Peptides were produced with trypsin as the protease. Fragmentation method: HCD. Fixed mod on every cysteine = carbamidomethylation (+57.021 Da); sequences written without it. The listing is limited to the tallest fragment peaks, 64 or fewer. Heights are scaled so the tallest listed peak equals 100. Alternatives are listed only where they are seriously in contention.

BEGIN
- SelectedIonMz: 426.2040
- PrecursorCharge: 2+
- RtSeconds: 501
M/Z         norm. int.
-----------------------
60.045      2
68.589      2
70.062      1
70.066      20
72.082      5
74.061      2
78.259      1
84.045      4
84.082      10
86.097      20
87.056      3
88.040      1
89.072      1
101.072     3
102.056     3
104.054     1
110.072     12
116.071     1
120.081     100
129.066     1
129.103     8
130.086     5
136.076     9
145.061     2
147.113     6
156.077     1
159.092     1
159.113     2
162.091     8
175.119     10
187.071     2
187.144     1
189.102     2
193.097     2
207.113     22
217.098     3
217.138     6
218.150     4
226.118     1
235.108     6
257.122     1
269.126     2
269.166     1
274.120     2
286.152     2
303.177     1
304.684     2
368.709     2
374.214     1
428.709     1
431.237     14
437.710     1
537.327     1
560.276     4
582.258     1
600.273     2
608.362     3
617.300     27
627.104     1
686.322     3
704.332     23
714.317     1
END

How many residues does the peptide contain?
8 residues in total.

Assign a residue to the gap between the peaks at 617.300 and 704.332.
They sit 87.032 apart, and that matches serine (S) (residue mass 87.032).

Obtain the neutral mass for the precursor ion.
From (m/z − 1.00728) × 2 we get 850.393 Da.

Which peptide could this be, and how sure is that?
FSGEGAQR
Conf.: 99%
Lower-ranked matches: none close

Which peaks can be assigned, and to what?
Imm-S: 60.045
Imm-E-H2O: 84.045
Imm-Q: 101.072
Imm-E: 102.056
Imm-F: 120.081
internal GA: 129.066
internal SG: 145.061
y1: 175.119
internal GE: 187.071
a2: 207.113
b2-H2O: 217.098
b2: 235.108
internal GAQ: 257.122
b3-H2O: 274.120
y2-NH3: 286.152
y2: 303.177
y3: 374.214
y4: 431.237
y5: 560.276
y6-NH3: 600.273
y6: 617.300
y7-H2O: 686.322
y7: 704.332

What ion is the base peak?
m/z 120.081 = Imm-F; the immonium ion of phenylalanine.